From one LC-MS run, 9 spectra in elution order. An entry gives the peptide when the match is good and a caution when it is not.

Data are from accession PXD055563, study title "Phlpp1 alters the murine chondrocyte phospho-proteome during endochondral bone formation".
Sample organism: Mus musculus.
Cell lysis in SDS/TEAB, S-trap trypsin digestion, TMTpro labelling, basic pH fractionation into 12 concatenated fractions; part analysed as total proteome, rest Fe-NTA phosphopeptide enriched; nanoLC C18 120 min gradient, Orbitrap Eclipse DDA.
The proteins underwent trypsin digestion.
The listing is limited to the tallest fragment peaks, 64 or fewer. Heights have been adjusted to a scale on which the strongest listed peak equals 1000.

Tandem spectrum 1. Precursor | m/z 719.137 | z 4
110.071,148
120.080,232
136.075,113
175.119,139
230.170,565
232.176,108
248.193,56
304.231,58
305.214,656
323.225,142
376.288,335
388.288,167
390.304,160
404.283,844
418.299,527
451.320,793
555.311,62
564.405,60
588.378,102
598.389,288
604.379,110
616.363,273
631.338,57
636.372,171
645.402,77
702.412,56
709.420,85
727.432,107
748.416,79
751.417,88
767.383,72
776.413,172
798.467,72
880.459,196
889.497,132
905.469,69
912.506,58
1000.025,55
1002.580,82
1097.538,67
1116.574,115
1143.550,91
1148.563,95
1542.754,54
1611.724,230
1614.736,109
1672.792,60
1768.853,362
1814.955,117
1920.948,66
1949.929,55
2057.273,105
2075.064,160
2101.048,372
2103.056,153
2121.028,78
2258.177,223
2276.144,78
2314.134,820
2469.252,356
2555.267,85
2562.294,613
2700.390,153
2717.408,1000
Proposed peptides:
1) [TMTpro]-VPDGK[TMTpro]PENEFAFNAEFK[TMTpro] with a sodium ion in place of a proton (+21.982 Da) (unlocalised) | high
From protein: Inorganic pyrophosphatase (Ppa1, Q9D819) | Protein's organism: Mus musculus
Fragment assignments:
- imm F, 120.080
- whole tag, 305.214
- a1, 376.288
- b1, 404.283
- y1, 451.320
- y2, 598.389
- b3, 616.363
- internal PDGK[TMTpro], 702.412
- y3-18, 709.420
- y3, 727.432
- y4, 798.467
- y5, 912.506
- y10, 1542.754
- y12, 1768.853
- b11, 1814.955
- y14, 2258.177
- b15, 2276.144

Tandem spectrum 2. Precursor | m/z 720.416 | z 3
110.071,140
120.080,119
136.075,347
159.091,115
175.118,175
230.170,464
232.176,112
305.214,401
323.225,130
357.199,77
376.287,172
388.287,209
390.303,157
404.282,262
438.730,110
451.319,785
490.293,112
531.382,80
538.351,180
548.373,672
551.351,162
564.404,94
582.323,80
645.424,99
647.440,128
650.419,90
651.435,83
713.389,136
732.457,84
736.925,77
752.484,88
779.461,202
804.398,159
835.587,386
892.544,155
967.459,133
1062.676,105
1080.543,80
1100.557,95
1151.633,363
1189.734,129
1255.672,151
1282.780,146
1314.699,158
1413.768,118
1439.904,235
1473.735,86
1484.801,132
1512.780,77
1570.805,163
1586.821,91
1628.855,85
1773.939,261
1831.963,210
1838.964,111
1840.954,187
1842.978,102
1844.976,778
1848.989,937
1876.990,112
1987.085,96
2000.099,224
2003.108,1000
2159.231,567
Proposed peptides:
1) [TMTpro]-LINSLYPEGQAPVK[TMTpro] with a sodium ion in place of a proton (+21.982 Da) (unlocalised) | high
From protein: Transgelin-2 (Tagln2, Q9WVA4) | Protein's organism: Mus musculus
Fragment assignments:
- imm Y, 136.075
- whole tag, 305.214
- a1, 390.303
- y1, 451.319
- b2, 531.382
- b3, 645.424
- y3, 647.440
- b4, 732.457
- y8, 1151.633
- y9, 1314.699
- y12, 1628.855
- p, 2159.231

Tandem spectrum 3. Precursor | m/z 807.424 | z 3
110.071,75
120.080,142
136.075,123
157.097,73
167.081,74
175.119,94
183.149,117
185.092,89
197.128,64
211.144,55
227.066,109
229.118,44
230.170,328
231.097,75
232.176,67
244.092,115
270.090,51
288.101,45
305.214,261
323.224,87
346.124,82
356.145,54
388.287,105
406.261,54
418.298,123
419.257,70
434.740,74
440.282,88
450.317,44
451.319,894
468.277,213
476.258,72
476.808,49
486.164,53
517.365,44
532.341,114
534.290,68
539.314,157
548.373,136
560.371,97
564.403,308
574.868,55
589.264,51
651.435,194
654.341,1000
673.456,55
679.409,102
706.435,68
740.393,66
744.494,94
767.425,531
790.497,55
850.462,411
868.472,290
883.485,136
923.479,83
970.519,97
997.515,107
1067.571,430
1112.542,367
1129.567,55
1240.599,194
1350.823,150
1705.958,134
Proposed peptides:
1) [TMTpro]-YADLTEDQLPSCESLK[TMTpro] | very high
From protein: Phosphoglycerate mutase 1 (Pgam1, Q9DBJ1) | Protein's organism: Mus musculus | Residues the ladder does not order: C12-E13
Fragment assignments:
- imm Y, 136.075
- internal PS-28, 157.097
- internal PS-18, 167.081
- internal LP-28, 183.149
- internal PS, 185.092
- internal LP, 211.144
- internal DL, 229.118
- internal TE, 231.097
- internal DQ, 244.092
- internal PSC-18, 270.090
- internal PSC, 288.101
- whole tag, 305.214
- internal TED, 346.124
- a1, 440.282
- y1, 451.319
- b1, 468.277
- y7^2, 534.290
- b2, 539.314
- y2, 564.403
- y3, 651.435
- b3, 654.341
- b4, 767.425
- b5-18, 850.462
- b5, 868.472
- y5, 883.485
- y6, 970.519
- b6, 997.515
- y7, 1067.571
- b7, 1112.542
- b8, 1240.599

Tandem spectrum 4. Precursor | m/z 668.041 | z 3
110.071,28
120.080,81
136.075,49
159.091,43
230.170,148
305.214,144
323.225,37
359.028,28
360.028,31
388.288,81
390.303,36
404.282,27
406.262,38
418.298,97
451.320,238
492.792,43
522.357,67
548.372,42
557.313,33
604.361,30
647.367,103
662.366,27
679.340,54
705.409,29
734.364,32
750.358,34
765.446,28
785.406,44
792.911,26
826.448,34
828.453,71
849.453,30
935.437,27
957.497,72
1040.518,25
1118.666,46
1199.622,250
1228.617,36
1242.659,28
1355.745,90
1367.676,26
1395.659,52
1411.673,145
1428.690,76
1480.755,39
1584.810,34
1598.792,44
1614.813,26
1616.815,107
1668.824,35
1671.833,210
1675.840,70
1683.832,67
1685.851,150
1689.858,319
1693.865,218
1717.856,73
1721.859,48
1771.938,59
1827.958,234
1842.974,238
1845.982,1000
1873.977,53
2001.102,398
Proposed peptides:
1) [TMTpro]-LNDLEEALQQAK[TMTpro] plus a sodium ion in place of a proton (+21.982 Da), site not determined | low
Fragment assignments:
- whole tag, 305.214
- a1, 390.303
- b1, 418.298
- y1, 451.320
- y2, 522.357
- y7^2, 557.313
- b3, 647.367
- p-17^3, 662.366
- y11^2, 792.911
- b6, 1040.518
- y8, 1242.659
- y9, 1355.745
- b10, 1480.755
- y11, 1584.810

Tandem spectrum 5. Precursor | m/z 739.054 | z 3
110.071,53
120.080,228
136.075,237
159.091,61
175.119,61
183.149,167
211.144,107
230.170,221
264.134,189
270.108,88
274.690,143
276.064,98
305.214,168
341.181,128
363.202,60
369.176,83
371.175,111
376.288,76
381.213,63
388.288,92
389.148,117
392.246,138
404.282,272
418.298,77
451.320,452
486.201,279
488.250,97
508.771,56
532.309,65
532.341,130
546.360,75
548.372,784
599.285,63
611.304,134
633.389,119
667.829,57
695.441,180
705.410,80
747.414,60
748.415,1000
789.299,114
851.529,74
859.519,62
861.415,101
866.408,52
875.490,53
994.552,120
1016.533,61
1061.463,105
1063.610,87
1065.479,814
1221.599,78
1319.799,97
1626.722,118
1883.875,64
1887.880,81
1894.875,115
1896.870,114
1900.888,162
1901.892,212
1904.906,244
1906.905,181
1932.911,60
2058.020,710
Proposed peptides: unidentified

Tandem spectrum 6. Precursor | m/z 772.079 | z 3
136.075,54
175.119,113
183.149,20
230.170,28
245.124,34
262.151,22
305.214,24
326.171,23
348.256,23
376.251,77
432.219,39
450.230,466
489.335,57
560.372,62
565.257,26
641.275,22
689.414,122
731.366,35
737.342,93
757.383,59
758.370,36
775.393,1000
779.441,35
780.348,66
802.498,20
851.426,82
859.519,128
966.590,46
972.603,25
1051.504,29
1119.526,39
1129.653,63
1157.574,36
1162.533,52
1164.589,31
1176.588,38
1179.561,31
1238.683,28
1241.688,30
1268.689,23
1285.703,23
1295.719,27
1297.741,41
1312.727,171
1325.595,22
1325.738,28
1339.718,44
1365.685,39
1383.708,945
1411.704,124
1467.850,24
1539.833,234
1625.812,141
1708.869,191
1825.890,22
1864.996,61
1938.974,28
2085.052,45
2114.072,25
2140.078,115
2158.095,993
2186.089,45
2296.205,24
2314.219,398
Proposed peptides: unassigned

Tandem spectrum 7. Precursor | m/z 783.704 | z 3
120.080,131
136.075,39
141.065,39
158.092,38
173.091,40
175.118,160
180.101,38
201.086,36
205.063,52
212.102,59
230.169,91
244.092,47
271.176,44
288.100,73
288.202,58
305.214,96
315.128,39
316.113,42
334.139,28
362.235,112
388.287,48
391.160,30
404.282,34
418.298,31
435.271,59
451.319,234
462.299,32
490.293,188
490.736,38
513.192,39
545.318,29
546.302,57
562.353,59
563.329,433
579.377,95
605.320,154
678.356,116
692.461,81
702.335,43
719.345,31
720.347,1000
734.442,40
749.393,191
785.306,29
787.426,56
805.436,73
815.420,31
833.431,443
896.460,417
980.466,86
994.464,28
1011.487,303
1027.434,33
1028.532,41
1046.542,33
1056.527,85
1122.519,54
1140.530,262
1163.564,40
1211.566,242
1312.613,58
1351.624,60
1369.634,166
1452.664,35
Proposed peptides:
1) [TMTpro]-GQN[Deamidated]DLM[Oxidation]GTAEDFADQFLR | very high
From protein: Surfeit locus protein 4 (Surf4, Q64310) | Protein's organism: Mus musculus | Residues the ladder does not order: none
Fragment assignments:
- imm F, 120.080
- y1-17, 158.092
- internal TA, 173.091
- y1, 175.118
- internal AE, 201.086
- internal M[Oxidation]G, 205.063
- internal QN[Deamidated], 244.092
- y2-17, 271.176
- y2, 288.202
- whole tag, 305.214
- internal ADQ, 315.128
- internal AED, 316.113
- internal DFA, 334.139
- b1, 362.235
- internal DQF, 391.160
- y3, 435.271
- a2, 462.299
- b2, 490.293
- y4-18, 545.318
- y4-17, 546.302
- y4, 563.329
- b3, 605.320
- y5, 678.356
- b4-18, 702.335
- b4, 720.347
- y6, 749.393
- a5, 805.436
- b5-18, 815.420
- b5, 833.431
- y7, 896.460
- b6, 980.466
- y8-17, 994.464
- y8, 1011.487
- y9-18, 1122.519
- y9, 1140.530
- y10, 1211.566
- y11, 1312.613
- y12-18, 1351.624
- y12, 1369.634
- y13-64, 1452.664

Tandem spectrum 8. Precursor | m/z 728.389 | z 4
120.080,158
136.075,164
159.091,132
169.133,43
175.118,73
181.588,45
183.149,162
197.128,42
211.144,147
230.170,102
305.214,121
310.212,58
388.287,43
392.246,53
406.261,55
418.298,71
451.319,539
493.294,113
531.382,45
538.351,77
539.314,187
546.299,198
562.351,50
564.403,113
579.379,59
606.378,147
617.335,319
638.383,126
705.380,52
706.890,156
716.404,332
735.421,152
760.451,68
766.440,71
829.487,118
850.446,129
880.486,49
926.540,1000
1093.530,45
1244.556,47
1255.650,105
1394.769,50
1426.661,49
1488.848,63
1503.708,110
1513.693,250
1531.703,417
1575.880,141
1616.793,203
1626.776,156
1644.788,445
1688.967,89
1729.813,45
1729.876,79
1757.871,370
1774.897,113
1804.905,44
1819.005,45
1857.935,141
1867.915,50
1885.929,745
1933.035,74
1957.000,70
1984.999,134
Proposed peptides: no peptide assigned

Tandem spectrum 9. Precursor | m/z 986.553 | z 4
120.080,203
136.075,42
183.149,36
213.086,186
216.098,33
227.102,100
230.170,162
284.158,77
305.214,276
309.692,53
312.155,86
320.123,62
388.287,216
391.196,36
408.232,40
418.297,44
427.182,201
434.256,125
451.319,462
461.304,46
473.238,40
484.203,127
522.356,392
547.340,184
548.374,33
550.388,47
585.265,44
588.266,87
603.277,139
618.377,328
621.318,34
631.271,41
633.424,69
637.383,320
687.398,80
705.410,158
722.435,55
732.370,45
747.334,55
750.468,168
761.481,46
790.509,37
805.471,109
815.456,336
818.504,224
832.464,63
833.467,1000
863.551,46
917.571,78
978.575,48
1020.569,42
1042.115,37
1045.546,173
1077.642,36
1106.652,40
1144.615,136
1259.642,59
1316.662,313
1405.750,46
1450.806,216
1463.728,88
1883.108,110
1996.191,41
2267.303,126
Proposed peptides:
1) [TMTpro]-ELASQPDVDGFLVGGASLK[TMTpro]PEFVDIIN[Deamidated]AK[TMTpro] | very high
From protein: Triosephosphate isomerase (Tpi1, P17751) | Protein's organism: Mus musculus | Residues the ladder does not order: P6-D7, L12-A16, P20-F22
Fragment assignments:
- imm F, 120.080
- internal PD, 213.086
- internal SQ, 216.098
- internal PE, 227.102
- whole tag, 305.214
- internal PDV, 312.155
- internal DGF, 320.123
- internal PDVD, 427.182
- b1, 434.256
- y1, 451.319
- internal PEFV, 473.238
- internal PDVDG, 484.203
- y2, 522.356
- b2, 547.340
- internal PEFVD, 588.266
- b3, 618.377
- internal PDVDGF, 631.271
- internal SLK[TMTpro], 633.424
- y3, 637.383
- b4-18, 687.398
- b4, 705.410
- y4, 750.468
- a5, 805.471
- b5-18, 815.456
- b5, 833.467
- y5, 863.551
- y6, 978.575
- y13^2, 1042.115
- b7, 1045.546
- y7, 1077.642
- b8, 1144.615
- b9, 1259.642
- b10, 1316.662
- y10, 1450.806
- b11, 1463.728
- y11, 1883.108
- y12, 1996.191